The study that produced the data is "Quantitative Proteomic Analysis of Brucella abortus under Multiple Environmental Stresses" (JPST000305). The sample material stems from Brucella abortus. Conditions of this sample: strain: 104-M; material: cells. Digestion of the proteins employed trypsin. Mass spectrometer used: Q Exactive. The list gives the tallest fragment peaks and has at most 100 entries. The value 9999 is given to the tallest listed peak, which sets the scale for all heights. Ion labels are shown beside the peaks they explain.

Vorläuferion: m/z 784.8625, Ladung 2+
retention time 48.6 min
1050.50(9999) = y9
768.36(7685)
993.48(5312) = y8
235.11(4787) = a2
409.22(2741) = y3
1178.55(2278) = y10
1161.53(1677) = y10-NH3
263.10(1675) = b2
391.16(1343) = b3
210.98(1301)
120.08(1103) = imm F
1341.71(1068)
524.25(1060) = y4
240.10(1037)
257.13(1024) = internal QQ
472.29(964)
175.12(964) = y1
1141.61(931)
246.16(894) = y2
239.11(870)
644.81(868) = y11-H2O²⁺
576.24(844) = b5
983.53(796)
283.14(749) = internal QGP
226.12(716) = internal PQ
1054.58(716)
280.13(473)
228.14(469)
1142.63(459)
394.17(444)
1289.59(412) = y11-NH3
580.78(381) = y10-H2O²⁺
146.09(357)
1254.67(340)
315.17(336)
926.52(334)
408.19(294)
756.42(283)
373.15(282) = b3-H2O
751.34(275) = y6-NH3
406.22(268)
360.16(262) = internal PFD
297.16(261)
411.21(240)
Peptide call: DFQQGPQPFDYAR (high)
PTMs: none
Chemical formula: C71H97N19O22
Monoisotopic mass: 1567.7056 Da
Mass error: +3.1 ppm
Bond coverage: 8 of 12
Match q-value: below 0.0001
Protein's organism: Brucella abortus